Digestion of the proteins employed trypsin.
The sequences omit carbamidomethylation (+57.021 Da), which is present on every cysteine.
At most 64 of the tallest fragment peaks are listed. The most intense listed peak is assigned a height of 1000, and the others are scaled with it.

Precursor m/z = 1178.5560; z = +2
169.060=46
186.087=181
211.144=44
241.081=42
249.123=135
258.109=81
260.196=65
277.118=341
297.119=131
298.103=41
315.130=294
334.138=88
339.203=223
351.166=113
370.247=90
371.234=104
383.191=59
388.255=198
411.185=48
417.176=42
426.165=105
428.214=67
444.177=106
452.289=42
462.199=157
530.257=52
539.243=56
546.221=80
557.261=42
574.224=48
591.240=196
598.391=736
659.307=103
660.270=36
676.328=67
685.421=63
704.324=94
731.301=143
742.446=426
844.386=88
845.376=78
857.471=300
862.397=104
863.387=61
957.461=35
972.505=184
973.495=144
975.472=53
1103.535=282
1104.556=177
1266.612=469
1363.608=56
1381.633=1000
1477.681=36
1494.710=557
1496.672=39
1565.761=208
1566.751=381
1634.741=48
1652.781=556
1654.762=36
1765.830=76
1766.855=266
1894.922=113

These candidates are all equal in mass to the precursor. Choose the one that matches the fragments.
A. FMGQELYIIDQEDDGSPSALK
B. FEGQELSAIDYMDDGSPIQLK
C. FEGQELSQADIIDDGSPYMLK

B fits best.

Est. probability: 99%
Peak annotations: 260.196 y2, 388.255 y3, 598.391 y5, 685.421 y6, 742.446 y7, 857.471 y8, 972.505 y9, 1103.535 y10, 1266.612 y11, 1381.633 y12, 1494.710 y13, 1565.761 y14, 1652.781 y15, 1894.922 y17, 277.118 b2, 334.138 b3, 462.199 b4, 591.240 b5, 704.324 b6, 862.397 b8, 975.472 b9, 370.247 y3-H2O, 371.234 y3-NH3, 1363.608 y12-H2O, 1477.681 y13-NH3, 574.224 b5-NH3, 844.386 b8-H2O, 845.376 b8-NH3, 957.461 b9-H2O, 249.123 a2, 676.328 a6, 186.087 int GQ, 211.144 int PI, 258.109 int QE, 297.119 int EGQ-H2O, 315.130 int EGQ, 339.203 int PIQ, 428.214 int GQEL, 452.289 int PIQL, 1566.751 y14 M+1